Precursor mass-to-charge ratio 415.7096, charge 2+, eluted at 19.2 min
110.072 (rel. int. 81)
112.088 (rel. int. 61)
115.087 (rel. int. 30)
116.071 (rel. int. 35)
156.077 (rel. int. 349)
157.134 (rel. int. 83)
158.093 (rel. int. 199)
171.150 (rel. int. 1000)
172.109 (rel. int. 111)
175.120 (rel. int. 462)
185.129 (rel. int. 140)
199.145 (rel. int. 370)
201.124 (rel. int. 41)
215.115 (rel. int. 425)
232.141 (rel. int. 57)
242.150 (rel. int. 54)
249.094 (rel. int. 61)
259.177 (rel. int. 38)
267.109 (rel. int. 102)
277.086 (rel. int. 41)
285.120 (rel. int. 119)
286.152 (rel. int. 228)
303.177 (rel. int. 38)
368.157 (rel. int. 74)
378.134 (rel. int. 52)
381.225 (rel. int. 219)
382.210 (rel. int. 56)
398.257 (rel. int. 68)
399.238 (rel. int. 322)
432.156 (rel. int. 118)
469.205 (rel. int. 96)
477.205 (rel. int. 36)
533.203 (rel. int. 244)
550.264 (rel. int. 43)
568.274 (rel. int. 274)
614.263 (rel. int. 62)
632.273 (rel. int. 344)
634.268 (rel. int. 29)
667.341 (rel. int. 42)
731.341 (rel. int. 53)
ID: VVVTM(+15.99)EH (0.99)
Formula: C35H59N9O12S | Mass error: +5.1 ppm | Backbone bonds with an ion: 6 of 6 | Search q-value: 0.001 | Source protein: Succinyl-CoA:3-ketoacid coenzyme A transferase 1, mitochondrial (OXCT1, P55809) | Location: 437-443 | Species: Homo sapiens | Stretches of unproven order: none
Annotated peaks:
m/z 156.077: y1
m/z 285.120: y2
m/z 432.156: y3
m/z 533.203: y4
m/z 632.273: y5
m/z 731.341: y6
m/z 199.145: b2
m/z 267.109: y2-H2O
m/z 368.157: y3-CH4SO
m/z 469.205: y4-CH4SO
m/z 568.274: y5-CH4SO
m/z 614.263: y5-H2O
m/z 667.341: y6-CH4SO
m/z 171.150: a2
m/z 201.124: internal VT
m/z 277.086: internal M(+15.99)E
m/z 378.134: internal TM(+15.99)E
m/z 477.205: internal VTM(+15.99)E
m/z 110.072: H immonium

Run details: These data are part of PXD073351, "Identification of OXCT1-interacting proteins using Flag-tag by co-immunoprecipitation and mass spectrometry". Taxonomy: Homo sapiens. The sample: strain: Huh7; material: cells; extract: Flag immunoprecipitate, in-gel trypsin digest. The sample was digested using trypsin. Data were collected with HCD fragmentation on Q Exactive HF-X.